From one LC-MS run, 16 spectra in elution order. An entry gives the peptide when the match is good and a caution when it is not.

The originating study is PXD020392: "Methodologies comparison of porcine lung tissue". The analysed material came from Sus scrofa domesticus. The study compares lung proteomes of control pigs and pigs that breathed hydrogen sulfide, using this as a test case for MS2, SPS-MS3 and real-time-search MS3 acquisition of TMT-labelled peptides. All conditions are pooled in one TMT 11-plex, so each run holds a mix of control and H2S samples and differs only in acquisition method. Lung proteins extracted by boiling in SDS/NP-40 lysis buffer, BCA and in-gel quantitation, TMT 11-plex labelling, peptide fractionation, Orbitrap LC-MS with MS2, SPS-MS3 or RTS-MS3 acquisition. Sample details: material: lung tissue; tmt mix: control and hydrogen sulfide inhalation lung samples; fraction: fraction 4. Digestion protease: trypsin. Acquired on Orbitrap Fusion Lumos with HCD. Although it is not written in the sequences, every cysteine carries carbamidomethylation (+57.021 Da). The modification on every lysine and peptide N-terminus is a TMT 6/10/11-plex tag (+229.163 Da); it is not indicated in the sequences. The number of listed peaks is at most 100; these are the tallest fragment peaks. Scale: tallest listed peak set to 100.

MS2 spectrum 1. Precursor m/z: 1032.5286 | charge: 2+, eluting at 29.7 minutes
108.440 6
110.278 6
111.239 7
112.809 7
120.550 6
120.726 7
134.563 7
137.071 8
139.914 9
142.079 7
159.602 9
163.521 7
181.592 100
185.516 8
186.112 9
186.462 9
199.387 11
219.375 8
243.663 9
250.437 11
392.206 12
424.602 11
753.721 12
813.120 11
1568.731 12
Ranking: no reliable match
Observed mass: 2063.043 Da

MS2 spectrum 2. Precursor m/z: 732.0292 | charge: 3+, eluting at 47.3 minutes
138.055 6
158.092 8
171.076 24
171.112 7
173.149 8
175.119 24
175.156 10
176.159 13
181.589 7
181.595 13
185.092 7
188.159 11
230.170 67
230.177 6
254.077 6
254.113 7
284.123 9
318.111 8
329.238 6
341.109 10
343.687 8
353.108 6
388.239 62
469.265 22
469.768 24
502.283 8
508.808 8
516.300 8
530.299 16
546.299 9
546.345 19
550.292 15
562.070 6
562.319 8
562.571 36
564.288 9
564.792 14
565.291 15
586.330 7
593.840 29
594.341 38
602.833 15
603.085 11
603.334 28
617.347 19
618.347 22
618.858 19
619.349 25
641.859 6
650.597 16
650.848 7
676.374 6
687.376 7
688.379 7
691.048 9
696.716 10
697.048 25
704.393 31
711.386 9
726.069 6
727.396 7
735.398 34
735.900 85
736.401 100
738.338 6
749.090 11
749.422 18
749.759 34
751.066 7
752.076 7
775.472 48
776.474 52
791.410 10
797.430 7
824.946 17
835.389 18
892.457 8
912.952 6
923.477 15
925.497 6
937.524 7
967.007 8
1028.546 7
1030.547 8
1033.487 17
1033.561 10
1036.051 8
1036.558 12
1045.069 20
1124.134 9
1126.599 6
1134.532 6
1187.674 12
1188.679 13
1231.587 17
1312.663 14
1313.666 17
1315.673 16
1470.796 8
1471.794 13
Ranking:
- GGASTTSTAPTPTPSSNSTSR	0.90
Formula: C85[13C]4H149N26[15N]O37
Observed mass: 2193.066 Da
Annotated peaks:
y1-NH3	158.092
y1	175.119
intact tag	230.170
b4	502.283
b5	603.334
y7	738.338
b7	791.410
y8	835.389
b8	892.457
y10	1033.487
y11	1134.532
y12	1231.587

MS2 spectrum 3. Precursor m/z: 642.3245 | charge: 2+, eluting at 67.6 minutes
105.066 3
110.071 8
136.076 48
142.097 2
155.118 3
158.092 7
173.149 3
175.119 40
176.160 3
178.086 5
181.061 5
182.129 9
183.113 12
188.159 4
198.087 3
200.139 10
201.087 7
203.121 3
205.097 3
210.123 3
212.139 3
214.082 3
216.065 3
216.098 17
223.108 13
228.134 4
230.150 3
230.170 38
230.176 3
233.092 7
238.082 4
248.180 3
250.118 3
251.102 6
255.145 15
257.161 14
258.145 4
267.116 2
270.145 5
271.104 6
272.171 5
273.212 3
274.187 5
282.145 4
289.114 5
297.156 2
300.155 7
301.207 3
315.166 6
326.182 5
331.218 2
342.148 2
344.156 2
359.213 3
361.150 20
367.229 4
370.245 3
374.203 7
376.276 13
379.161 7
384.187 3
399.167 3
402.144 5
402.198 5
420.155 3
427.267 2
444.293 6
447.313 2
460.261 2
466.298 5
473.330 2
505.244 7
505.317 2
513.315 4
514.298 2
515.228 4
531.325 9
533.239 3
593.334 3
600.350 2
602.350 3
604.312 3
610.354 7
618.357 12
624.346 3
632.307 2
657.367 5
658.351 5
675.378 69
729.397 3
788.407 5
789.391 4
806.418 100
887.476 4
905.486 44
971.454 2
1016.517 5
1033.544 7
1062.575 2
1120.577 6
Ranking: no reliable match
Observed mass: 1282.634 Da

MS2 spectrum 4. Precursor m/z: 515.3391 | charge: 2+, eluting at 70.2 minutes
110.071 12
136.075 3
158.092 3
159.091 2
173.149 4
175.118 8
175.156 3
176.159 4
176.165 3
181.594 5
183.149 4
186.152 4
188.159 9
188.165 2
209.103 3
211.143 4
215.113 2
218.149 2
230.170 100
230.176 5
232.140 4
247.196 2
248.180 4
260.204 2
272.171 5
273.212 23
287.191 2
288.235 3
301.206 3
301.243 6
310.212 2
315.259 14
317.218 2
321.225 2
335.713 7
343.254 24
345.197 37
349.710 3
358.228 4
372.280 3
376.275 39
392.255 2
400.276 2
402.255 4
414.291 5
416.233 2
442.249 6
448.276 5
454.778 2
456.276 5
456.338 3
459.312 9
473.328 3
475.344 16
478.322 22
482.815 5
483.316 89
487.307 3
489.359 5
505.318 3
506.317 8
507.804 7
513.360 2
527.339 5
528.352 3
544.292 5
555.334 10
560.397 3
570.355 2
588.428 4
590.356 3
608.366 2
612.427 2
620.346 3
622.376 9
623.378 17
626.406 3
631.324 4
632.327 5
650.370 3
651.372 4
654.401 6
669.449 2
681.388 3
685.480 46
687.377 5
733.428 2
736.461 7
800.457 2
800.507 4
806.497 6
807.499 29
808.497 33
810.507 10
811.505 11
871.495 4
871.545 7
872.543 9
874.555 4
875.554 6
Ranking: no peptide assigned
Observed mass: 1028.664 Da

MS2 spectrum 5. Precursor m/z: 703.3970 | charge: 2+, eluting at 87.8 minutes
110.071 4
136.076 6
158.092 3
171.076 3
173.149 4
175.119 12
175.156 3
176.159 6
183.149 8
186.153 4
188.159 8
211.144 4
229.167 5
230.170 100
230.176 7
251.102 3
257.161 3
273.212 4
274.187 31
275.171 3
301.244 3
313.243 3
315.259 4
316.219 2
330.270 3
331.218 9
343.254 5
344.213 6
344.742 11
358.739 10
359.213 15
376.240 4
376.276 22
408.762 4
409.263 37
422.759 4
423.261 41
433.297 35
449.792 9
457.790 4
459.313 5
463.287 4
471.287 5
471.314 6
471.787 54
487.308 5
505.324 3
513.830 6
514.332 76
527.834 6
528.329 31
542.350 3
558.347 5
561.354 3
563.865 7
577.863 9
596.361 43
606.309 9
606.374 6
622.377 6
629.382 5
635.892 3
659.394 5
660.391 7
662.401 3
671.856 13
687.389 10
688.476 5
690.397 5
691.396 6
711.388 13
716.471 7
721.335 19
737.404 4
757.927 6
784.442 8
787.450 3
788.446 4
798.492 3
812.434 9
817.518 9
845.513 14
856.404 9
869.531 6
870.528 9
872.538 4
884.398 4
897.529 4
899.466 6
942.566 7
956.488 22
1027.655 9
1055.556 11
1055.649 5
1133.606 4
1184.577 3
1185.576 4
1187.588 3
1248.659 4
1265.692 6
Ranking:
- LQASLSSTDVR	0.40
Observed mass: 1404.779 Da
Annotated peaks:
y1-NH3	158.092
y1	175.119
intact tag	230.170
y2-NH3	257.161
y2	274.187
a1	315.259
b1	343.254
b2	471.314
b3	542.350
b4	629.382
Another precursor seems to contribute: EKEPIVGSTDYGK/3 at m/z 704.07, with y1 376.276, y2 433.297, y3 596.361, y4 711.388, b2 716.471, y5 812.434, b3 845.513, y6 899.466, b4 942.566, y7 956.488, y8 1055.556, b5 1055.649, y10 1265.692

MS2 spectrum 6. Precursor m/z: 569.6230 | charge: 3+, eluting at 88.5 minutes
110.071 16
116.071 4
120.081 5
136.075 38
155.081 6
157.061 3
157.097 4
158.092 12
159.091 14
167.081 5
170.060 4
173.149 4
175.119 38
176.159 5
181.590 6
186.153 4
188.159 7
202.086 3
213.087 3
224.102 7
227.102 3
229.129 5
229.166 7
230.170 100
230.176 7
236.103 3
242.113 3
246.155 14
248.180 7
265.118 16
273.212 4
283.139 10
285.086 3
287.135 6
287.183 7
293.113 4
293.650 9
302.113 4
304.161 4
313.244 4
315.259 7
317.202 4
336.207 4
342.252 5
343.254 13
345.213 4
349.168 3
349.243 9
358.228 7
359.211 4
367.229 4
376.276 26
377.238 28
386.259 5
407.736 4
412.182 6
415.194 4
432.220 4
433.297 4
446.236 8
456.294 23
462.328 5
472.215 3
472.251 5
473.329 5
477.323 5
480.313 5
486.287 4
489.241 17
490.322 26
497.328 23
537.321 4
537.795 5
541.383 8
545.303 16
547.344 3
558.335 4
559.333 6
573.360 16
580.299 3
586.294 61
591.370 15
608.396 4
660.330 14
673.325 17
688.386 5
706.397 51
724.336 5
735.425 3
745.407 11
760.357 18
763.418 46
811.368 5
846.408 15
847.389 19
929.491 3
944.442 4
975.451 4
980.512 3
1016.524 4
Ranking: no confident match
Observed mass: 1705.847 Da

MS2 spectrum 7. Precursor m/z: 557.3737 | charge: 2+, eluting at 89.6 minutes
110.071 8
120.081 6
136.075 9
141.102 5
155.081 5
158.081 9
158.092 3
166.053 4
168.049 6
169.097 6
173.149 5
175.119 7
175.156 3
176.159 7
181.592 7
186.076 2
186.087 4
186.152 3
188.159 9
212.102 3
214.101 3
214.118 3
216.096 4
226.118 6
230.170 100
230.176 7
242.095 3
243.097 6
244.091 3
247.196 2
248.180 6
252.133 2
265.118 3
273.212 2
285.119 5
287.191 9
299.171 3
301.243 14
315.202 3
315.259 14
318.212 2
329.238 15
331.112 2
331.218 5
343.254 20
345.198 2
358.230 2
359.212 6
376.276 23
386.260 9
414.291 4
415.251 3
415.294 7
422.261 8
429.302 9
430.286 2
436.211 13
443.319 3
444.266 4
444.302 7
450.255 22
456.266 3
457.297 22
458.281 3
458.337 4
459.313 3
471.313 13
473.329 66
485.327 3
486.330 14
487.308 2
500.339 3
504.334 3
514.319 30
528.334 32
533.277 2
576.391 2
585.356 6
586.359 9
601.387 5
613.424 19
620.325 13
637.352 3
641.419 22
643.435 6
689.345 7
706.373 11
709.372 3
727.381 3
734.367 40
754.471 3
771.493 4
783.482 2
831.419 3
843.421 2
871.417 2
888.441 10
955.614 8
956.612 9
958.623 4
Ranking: no peptide assigned
Observed mass: 1112.733 Da

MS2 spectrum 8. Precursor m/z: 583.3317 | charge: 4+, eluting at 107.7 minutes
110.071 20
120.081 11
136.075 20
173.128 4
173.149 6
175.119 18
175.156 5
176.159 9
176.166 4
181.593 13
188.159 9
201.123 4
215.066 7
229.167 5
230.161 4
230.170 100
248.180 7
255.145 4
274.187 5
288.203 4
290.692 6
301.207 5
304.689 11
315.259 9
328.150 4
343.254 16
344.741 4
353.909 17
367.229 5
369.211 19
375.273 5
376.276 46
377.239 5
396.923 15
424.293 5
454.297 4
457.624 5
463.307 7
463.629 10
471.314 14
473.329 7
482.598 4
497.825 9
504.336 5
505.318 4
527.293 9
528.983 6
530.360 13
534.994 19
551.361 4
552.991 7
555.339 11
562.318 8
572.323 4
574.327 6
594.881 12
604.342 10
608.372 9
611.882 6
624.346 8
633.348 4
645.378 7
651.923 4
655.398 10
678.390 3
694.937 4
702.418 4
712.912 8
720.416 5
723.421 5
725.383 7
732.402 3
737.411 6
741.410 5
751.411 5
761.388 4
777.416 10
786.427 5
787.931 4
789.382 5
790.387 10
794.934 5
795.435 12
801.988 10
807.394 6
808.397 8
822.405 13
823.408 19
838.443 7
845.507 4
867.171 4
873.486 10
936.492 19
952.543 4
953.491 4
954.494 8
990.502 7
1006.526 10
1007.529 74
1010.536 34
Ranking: no confident match
Observed mass: 2329.298 Da

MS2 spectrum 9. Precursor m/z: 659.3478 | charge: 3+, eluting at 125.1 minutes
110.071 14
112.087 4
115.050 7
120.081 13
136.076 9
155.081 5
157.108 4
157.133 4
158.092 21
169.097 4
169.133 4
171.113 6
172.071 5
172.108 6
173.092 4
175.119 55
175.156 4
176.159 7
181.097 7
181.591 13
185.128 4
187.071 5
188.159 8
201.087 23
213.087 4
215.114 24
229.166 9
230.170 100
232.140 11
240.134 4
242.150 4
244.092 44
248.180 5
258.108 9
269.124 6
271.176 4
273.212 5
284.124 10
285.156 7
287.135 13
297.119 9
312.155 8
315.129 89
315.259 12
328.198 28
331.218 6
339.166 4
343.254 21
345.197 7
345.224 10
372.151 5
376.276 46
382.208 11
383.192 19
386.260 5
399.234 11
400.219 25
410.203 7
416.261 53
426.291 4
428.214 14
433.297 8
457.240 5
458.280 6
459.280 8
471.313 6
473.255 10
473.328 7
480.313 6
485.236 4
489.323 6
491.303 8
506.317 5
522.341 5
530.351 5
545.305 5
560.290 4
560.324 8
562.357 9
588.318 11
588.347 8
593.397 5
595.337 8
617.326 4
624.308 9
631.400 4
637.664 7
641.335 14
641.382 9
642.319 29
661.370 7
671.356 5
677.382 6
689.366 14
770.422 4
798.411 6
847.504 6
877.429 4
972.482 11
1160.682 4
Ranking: no peptide assigned
Observed mass: 1975.022 Da

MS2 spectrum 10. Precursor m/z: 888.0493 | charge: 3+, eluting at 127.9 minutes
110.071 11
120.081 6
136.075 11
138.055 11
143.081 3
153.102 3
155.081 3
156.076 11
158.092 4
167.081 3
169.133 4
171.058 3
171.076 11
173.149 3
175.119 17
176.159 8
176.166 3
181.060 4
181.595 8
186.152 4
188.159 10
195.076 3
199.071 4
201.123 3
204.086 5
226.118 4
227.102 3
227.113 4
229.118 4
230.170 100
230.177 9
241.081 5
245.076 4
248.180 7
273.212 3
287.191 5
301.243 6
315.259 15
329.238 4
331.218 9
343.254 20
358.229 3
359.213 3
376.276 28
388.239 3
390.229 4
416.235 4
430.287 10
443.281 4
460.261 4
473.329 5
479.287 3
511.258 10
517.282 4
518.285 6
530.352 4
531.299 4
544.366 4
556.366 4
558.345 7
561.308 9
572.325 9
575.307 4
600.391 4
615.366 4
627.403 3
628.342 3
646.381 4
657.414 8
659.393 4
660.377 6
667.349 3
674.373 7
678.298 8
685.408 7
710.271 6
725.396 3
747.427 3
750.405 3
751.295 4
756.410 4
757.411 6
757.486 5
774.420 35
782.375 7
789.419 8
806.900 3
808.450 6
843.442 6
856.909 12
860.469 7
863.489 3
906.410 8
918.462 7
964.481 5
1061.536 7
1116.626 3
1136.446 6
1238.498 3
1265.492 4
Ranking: unassigned
Observed mass: 2661.126 Da

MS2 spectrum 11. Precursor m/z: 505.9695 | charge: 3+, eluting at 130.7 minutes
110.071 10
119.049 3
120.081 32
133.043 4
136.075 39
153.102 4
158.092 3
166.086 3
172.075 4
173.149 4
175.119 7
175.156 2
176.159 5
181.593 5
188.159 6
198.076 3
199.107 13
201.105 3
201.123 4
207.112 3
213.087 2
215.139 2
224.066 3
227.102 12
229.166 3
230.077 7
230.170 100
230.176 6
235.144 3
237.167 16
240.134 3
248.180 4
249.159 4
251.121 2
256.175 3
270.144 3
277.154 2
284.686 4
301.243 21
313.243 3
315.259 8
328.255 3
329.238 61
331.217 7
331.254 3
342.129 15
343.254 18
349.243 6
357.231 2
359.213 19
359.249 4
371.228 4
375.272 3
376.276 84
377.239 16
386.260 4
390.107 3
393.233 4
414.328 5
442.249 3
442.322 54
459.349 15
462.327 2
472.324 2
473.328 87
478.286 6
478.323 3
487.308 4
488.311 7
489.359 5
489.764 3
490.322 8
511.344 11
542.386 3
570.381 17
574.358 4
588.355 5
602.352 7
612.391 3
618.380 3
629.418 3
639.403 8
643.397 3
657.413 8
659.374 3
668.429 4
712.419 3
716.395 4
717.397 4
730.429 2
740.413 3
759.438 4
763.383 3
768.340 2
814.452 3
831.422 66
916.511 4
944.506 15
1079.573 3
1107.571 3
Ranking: unassigned
Observed mass: 1514.887 Da

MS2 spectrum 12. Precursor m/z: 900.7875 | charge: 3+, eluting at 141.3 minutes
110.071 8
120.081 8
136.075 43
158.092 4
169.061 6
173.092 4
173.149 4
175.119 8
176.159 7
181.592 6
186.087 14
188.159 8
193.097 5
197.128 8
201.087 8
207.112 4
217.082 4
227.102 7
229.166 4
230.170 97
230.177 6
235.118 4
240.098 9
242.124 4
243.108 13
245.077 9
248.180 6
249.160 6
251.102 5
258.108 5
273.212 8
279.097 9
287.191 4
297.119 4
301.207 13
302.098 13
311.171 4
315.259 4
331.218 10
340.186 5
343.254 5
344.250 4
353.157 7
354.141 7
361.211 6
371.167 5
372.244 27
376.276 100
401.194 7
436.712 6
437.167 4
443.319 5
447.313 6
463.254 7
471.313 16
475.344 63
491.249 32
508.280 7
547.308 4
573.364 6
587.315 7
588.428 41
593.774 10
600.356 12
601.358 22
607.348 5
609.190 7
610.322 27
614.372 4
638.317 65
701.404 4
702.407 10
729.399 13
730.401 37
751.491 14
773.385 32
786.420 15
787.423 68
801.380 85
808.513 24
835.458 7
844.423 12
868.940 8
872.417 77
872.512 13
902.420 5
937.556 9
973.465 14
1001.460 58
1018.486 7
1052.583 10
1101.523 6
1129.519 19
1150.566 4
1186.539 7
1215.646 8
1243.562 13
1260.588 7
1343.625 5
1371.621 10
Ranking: no confident match
Observed mass: 2699.341 Da
A peptide near this m/z would explain some peaks: TCFYAEQGGQIYDEGYLVK/3 at m/z 900.45, with y1 376.276, y2 475.344, b2 491.249, y3 588.428, b3 638.317, y4 751.491, b4 801.380, y5 808.513, b5 872.417, y6 937.556, b6 1001.460, y7 1052.583, b7 1129.519, b8 1186.539, y8 1215.646, b9 1243.562, b10 1371.621

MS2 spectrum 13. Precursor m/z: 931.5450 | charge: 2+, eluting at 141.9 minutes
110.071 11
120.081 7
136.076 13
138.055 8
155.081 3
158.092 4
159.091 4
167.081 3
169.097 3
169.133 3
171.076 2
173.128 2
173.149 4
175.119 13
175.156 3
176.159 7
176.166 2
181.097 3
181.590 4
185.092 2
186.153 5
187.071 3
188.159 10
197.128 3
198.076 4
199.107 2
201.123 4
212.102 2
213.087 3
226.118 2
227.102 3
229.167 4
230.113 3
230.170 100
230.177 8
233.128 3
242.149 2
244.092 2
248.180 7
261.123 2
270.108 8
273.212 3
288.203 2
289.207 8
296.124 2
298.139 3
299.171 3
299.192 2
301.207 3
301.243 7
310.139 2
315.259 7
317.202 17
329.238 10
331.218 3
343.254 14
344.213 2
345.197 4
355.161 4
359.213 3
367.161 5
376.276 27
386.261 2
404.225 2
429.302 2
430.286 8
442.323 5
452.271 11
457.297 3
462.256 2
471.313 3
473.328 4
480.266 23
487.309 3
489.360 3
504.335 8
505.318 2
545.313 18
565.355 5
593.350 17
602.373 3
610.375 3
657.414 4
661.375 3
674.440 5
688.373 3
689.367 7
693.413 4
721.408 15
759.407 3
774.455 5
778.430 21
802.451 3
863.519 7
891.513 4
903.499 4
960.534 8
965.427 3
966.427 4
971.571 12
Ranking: no reliable match
Observed mass: 1861.075 Da

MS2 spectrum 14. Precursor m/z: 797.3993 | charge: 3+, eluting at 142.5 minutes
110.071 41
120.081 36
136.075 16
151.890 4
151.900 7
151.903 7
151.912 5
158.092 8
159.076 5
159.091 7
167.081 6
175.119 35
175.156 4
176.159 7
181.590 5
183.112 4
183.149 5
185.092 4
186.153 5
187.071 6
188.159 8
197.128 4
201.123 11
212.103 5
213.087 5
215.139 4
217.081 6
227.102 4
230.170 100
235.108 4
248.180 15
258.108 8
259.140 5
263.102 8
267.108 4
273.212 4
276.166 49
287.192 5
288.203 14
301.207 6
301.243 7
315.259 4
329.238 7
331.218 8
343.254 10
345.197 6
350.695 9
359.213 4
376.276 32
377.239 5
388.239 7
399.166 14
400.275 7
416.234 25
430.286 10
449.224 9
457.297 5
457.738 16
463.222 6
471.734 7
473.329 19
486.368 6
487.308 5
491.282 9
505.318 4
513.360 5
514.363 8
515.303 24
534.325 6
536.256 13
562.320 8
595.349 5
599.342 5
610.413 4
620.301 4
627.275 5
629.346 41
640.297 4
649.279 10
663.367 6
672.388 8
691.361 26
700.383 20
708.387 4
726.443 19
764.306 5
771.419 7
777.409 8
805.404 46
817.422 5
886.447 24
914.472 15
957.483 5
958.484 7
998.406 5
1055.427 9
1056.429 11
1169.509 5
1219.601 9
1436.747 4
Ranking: unassigned
Observed mass: 2389.176 Da
A peptide near this m/z would explain some peaks: GEVNAADAFDIGSFDEEDTR/3 at m/z 796.37, with y1 175.119, y2 276.166, b2 416.234, b3 515.303, b4 629.346, y5 649.279, b5 700.383, y6 764.306, b6 771.419, b7 886.447, b8 957.483, y8 998.406, y9 1055.427

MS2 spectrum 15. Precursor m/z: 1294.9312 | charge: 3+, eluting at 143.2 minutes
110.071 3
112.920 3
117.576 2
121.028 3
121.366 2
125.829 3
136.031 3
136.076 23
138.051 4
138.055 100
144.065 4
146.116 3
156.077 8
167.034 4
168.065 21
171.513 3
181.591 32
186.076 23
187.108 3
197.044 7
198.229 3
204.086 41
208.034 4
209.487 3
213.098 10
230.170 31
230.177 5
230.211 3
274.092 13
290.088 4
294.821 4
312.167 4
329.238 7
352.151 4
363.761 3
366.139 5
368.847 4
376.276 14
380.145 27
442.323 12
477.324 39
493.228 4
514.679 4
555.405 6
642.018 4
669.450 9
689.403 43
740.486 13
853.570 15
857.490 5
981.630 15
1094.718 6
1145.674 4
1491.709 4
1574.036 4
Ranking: unknown
Observed mass: 3881.772 Da

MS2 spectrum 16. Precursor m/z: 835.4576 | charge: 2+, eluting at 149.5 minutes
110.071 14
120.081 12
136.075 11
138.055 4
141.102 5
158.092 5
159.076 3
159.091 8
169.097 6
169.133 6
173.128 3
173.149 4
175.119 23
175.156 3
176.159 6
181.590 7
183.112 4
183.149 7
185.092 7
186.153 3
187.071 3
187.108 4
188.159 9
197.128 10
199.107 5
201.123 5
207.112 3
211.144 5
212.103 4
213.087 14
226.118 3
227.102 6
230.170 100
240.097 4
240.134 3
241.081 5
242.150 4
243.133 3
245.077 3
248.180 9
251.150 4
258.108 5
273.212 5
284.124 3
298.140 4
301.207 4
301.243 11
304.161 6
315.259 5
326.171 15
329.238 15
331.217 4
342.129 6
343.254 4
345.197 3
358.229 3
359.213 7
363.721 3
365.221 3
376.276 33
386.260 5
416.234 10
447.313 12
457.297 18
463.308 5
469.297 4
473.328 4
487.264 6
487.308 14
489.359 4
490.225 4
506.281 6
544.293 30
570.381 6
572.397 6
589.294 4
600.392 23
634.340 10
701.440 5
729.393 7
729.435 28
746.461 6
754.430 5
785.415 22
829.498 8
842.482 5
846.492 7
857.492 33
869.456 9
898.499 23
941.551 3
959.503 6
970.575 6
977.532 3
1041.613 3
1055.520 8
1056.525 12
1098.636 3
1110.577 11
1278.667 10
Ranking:
- VQIFEMMDAK	0.80
Observed mass: 1668.901 Da
Annotated peaks:
Imm-F	120.081
intact tag	230.170
a1	301.243
b1	329.238
y1	376.276
y2	447.313
b2	457.297
b3	570.381
b5	846.492
b6	977.532
Another precursor seems to contribute: EFQPLDVMEPEDDLEPSAGR/3 at m/z 835.07, with y1 175.119, y5 487.264, b2 506.281, b3 634.340, y7 729.393, b6 959.503